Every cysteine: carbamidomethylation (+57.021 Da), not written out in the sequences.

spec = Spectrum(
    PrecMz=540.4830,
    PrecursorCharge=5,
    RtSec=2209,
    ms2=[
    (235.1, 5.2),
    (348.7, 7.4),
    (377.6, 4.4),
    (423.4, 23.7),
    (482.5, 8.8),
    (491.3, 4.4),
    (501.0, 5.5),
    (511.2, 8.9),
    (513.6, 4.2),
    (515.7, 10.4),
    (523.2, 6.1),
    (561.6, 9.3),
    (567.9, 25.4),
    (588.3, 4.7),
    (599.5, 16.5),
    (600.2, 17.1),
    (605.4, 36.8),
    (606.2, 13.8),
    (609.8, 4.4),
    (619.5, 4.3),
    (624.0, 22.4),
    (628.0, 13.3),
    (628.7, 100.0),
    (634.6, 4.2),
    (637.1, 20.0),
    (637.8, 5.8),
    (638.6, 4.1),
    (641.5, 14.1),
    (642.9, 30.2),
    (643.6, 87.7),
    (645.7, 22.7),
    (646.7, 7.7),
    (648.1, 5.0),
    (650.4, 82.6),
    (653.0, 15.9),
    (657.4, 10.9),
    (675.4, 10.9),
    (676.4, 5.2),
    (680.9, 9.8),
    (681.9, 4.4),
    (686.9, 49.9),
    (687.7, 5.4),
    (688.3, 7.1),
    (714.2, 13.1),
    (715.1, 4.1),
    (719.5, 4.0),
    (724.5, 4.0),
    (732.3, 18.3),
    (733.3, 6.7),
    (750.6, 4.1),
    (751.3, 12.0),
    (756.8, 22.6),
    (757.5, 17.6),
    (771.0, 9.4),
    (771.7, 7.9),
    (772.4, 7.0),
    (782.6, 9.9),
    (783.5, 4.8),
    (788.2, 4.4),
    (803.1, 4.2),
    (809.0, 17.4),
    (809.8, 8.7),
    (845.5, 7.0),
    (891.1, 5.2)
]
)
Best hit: TSNKPLMIIHHLDECPHSQ[Deamidated]ALKK
Match confidence: high, 85%
Alternatives: none of these (very low, 15%)
Modifications: deamidation on Q19
Error: +2.1 ppm
Intensity explained: 28%
Backbone bonds with an ion: 10 of 22
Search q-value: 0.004
Organism: Homo sapiens
Peaks accounted for:
588.3  y5
675.4  y6
714.2  y12^2
782.6  y13^2
567.9  y14^3
605.4  y15^3
686.9  y17^3
756.8  y19^3
641.5  b6
772.4  b7
637.1  b11^2
809.0  b21^3
511.2  b5-17
628.0  b11-18^2
657.4  y11^2 or y6-18
676.4  y6+i

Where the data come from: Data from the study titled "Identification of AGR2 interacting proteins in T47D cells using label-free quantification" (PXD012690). Organism of origin: Homo sapiens. The sample: strain: T47D; material: cell lysate pull-down eluate; medium: DMEM high glucose with 10% fetal bovine serum. Proteolysis: trypsin. Tandem mass spectra were obtained on LTQ Orbitrap Velos by means of CID fragmentation. Fragment masses are of low resolution, good to about 0.5 m/z.